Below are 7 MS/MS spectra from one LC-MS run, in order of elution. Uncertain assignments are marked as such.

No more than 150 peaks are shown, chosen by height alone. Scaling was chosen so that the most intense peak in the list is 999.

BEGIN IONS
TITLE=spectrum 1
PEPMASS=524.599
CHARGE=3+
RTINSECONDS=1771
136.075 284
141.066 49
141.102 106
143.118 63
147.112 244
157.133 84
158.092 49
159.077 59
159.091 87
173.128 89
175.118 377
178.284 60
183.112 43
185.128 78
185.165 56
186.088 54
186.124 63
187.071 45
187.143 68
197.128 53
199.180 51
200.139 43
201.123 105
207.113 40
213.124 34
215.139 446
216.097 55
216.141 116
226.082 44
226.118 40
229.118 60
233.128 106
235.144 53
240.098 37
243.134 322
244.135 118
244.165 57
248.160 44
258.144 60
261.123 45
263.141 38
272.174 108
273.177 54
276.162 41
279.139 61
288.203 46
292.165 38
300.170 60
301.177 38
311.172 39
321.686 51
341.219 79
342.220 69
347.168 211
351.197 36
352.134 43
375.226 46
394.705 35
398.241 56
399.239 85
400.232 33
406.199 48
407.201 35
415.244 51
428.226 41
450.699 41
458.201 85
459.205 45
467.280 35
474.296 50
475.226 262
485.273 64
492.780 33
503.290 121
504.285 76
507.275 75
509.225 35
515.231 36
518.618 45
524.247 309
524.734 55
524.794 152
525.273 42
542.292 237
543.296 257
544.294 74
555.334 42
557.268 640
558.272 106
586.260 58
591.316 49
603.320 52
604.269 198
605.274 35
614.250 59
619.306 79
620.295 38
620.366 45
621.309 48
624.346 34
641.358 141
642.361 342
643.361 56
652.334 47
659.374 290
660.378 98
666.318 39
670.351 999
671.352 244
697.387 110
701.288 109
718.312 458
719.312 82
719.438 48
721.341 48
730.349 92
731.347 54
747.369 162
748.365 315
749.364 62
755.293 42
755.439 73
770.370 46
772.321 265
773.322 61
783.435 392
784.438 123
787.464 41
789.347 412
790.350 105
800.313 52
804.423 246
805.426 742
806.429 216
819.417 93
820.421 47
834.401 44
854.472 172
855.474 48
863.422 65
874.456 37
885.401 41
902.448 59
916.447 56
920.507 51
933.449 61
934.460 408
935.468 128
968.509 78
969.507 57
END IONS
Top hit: N(deam)GRVEIIANEQGN(deam)R, probability 95%
Modified residues: deamidation on N1 and deamidation on N13
Assignments: 158.092 y1-NH3, 175.118 y1, 279.139 b5++, 347.168 y3, 400.232 a4, 428.226 b4, 458.201 y4-NH3, 459.205 y4-NH3 iso1, 475.226 y4, 557.268 b5, 558.272 b5 iso1, 586.260 y5-H2O, 604.269 y5, 605.274 y5 iso1, 642.361 a6, 643.361 a6 iso1, 670.351 b6, 671.352 b6 iso1, 701.288 y6-NH3, 718.312 y6, 719.312 y6 iso1, 755.439 a7, 772.321 y7-NH3, 773.322 y7-NH3 iso1, 783.435 b7, 784.438 b7 iso1, 789.347 y7, 790.350 y7 iso1, 854.472 b8, 855.474 b8 iso1, 885.401 y8-NH3, 968.509 b9, 969.507 b9 iso1

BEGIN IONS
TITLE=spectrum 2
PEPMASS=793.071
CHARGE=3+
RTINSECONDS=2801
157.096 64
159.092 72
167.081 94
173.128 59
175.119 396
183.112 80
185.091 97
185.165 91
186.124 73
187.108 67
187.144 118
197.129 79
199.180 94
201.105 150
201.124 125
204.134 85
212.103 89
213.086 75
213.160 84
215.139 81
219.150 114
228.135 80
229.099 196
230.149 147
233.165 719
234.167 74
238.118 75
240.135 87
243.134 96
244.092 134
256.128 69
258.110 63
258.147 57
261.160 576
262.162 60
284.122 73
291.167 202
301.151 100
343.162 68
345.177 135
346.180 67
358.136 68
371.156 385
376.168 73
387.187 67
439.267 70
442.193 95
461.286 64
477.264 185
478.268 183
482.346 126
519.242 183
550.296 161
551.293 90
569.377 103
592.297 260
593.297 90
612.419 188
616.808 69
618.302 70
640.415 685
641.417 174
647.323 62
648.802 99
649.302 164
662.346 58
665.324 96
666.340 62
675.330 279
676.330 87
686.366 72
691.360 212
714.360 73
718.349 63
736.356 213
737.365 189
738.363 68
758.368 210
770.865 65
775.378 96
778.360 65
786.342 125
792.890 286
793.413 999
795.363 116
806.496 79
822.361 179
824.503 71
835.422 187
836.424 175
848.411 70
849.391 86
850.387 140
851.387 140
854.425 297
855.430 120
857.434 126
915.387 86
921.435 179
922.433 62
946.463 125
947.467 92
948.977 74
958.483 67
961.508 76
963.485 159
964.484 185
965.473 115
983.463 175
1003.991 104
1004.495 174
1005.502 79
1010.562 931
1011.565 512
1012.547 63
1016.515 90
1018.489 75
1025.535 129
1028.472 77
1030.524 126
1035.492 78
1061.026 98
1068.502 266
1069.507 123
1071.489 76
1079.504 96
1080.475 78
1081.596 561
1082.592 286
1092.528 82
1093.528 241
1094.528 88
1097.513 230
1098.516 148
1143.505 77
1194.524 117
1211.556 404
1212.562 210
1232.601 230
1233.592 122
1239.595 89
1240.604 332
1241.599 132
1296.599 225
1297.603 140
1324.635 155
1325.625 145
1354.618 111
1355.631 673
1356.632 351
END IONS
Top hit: unknown

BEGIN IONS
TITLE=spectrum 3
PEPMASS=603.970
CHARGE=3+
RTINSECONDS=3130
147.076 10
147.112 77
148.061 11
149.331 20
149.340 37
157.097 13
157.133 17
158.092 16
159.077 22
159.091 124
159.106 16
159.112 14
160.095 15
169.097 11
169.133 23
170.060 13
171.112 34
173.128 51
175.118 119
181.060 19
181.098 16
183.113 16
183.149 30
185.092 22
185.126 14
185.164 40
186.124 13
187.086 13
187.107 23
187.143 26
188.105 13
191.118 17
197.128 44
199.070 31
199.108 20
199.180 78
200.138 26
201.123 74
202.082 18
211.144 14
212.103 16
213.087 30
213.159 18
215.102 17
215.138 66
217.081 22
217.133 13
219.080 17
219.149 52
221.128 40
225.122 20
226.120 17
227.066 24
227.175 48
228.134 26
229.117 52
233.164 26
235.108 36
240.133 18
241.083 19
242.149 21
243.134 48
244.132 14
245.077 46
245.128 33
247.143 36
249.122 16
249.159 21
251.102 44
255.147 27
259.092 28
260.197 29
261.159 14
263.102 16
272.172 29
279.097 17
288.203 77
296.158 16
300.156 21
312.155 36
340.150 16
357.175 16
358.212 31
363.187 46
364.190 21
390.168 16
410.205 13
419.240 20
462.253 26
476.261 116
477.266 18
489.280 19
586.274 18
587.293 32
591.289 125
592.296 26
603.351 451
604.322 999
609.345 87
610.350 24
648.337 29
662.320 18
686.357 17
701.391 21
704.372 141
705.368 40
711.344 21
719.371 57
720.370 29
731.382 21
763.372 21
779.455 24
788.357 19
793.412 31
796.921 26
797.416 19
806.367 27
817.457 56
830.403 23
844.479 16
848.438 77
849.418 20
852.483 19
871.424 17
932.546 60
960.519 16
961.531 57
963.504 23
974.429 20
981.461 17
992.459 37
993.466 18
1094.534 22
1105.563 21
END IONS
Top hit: M(ox)KELSGGSWLLDGFPR as its M+1 isotope, probability 90%
Modified residues: oxidation on M1
Assignments: 158.092 y1-NH3, 159.091 imm(W), 160.095 imm(W) iso1, 175.118 y1, 202.082 int SGG, 255.147 y2-NH3, 272.172 y2, 419.240 y3, 476.261 y4, 477.266 y4 iso1, 591.289 y5, 592.296 y5 iso1, 662.320 b6, 686.357 y6-H2O, 704.372 y6, 788.357 b8-H2O, 806.367 b8, 817.457 y7, 992.459 b9, 993.466 b9 iso1

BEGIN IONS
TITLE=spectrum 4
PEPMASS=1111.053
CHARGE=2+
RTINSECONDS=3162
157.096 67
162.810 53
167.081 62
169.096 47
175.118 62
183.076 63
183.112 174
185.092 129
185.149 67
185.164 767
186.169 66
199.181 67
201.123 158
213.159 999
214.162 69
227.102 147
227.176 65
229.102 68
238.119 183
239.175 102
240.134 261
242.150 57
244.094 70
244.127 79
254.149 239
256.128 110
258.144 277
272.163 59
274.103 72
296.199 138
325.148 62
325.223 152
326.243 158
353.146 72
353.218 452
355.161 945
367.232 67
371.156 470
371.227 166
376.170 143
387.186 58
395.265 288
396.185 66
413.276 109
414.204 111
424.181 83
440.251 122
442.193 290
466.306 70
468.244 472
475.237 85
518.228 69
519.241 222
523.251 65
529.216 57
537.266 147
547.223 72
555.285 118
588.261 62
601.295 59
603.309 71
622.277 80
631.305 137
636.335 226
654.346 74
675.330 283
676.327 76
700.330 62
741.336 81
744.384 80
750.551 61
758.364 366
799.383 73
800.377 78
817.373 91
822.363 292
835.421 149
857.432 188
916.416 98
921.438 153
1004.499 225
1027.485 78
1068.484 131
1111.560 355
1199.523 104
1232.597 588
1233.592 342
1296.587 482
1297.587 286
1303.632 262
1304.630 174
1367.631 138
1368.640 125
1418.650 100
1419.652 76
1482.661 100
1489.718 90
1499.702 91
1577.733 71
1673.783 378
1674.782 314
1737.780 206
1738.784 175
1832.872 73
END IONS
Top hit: VIISAPSADAPMFVM(ox)GVNED(me)K, probability 65%; VIISAPSADAPMFVM(ox)GVNE(me)DK, probability 25%
The doubt is over which residue is modified.
Assignments under the best match: 185.164 a2, 186.169 a2 iso1, 213.159 b2, 214.162 b2 iso1, 238.119 int SAP-H2O, 256.128 int SAP, 258.144 y2-H2O, 274.103 int SAD, 326.243 b3, 355.161 int ADAP, 371.156 int PSAD, 376.170 int PMF, 387.186 y3-H2O, 395.265 b4-H2O, 413.276 b4, 442.193 int PSADA, 466.306 b5-H2O, 475.237 int PMFV, 519.241 y4, 675.330 y6, 676.327 y6 iso1, 758.364 y7-CH4SO, 822.363 y7, 857.432 y8-CH4SO, 921.438 y8, 1004.499 y9-CH4SO, 1232.597 y11-CH4SO, 1233.592 y11-CH4SO iso1, 1296.587 y11, 1297.587 y11 iso1, 1303.632 y12-CH4SO, 1304.630 y12-CH4SO iso1, 1367.631 y12, 1368.640 y12 iso1, 1418.650 y13-CH4SO, 1419.652 y13-CH4SO iso1, 1482.661 y13, 1673.783 y16-CH4SO, 1674.782 y16-CH4SO iso1, 1737.780 y16, 1738.784 y16 iso1

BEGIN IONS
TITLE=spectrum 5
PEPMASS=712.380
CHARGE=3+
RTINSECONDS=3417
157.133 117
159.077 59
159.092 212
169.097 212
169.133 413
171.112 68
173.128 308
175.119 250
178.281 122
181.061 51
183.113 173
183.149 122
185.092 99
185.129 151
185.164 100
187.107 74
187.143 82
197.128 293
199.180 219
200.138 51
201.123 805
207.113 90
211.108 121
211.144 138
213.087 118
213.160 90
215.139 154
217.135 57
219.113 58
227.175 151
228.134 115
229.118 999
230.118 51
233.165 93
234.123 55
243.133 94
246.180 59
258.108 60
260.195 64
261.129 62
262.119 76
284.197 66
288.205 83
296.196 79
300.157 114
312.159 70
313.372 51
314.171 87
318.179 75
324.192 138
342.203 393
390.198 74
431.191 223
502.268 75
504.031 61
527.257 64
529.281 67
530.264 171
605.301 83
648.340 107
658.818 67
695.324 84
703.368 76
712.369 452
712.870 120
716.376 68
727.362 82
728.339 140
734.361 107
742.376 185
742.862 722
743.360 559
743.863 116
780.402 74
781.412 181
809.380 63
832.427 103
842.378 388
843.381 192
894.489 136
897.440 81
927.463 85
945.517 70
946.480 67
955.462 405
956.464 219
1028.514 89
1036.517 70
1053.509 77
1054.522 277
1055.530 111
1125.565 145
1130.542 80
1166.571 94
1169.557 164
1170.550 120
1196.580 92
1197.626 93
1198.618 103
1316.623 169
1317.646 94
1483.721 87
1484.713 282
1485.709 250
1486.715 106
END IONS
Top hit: EVILPVPAFN(deam)VINGGSHAGN(deam)K, probability 95%
Modified residues: deamidation on N10 and deamidation on N20
Assignments: 201.123 a2, 211.108 b2-H2O, 229.118 b2, 324.192 b3-H2O, 342.203 b3, 390.198 y4, 431.191 int PAFN(deam), 527.257 y5, 530.264 int PAFN(deam)V, 658.818 y13++, 728.339 y8, 742.862 y15++, 743.360 y15++ iso1, 743.863 y15++ iso2, 842.378 y9, 843.381 y9 iso1, 955.462 y10, 956.464 y10 iso1, 1036.517 y11-H2O, 1054.522 y11, 1055.530 y11 iso1, 1169.557 y12, 1170.550 y12 iso1, 1316.623 y13, 1484.713 y15, 1485.709 y15 iso1, 1486.715 y15 iso2

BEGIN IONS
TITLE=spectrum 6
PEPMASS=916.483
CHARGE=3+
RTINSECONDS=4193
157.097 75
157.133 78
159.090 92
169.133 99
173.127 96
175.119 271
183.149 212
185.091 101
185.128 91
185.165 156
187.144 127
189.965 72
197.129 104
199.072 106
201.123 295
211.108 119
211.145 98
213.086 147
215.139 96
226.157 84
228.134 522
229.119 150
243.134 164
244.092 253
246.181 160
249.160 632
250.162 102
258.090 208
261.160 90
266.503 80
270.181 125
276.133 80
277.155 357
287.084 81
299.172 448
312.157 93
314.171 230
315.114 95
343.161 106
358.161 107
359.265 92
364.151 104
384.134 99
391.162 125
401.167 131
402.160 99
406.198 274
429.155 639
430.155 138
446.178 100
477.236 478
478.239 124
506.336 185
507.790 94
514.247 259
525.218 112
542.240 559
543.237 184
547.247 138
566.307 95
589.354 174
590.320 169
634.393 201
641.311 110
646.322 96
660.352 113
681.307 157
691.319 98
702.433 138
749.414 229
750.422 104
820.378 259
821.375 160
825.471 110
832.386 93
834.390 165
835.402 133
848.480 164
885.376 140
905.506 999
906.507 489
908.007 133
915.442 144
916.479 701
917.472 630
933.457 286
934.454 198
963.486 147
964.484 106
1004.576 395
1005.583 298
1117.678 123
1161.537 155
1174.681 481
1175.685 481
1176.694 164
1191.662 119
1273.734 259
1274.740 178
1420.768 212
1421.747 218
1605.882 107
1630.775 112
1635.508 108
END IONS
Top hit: YIEAIEN(deam)VPC(cam)GNIVGLVGVDQFLVK, probability 98%
Modified residues: deamidation on N7 and carbamidomethylation on C10
Assignments: 246.181 y2, 249.160 a2, 250.162 a2 iso1, 270.181 int IVG, 277.155 b2, 312.157 int N(deam)VP, 314.171 int IEA, 315.114 int PC(cam)G, 343.161 int VDQ, 358.161 int IEN(deam), 359.265 y3, 391.162 int DQF, 406.198 b3, 429.155 int PC(cam)GN, 430.155 int PC(cam)GN iso1, 477.236 b4, 478.239 b4 iso1, 506.336 y4, 542.240 int PC(cam)GNI, 590.320 b5, 634.393 y5, 641.311 int PC(cam)GNIV, 749.414 y6, 750.422 y6 iso1, 834.390 b7, 848.480 y7, 905.506 y8, 906.507 y8 iso1, 908.007 y17++, 916.479 prec+++, 933.457 b8, 934.454 b8 iso1, 1004.576 y9, 1005.583 y9 iso1, 1117.678 y10, 1174.681 y11, 1175.685 y11 iso1, 1176.694 y11 iso2, 1273.734 y12, 1274.740 y12 iso1, 1630.775 b15

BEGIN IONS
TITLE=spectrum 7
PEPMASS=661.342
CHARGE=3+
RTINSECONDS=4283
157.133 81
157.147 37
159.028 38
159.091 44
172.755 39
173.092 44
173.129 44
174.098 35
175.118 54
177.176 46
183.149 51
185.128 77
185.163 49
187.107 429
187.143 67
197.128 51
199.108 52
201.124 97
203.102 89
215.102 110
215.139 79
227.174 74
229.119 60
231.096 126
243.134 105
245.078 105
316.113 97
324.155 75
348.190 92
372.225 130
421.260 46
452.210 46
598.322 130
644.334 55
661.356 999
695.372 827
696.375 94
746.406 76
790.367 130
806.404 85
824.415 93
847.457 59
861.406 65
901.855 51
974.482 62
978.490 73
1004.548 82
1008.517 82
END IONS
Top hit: N(deam)VFDEAILAALEPPEQPK, probability 90%
Modified residues: deamidation on N1
Assignments: 157.133 int AI-CO, 185.128 int AI, 187.107 a2, 215.102 b2, 215.139 int LE-CO, 227.174 int IL, 243.134 int LE, 245.078 int DE, 316.113 int DEA, 324.155 int EPP, 348.190 y6++, 372.225 y3, 598.322 y5, 695.372 y6, 696.375 y6 iso1, 790.367 b7, 806.404 y7-H2O, 824.415 y7, 974.482 b9

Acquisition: Peptides were produced with trypsin as the protease. The data come from Orbitrap Fusion Lumos.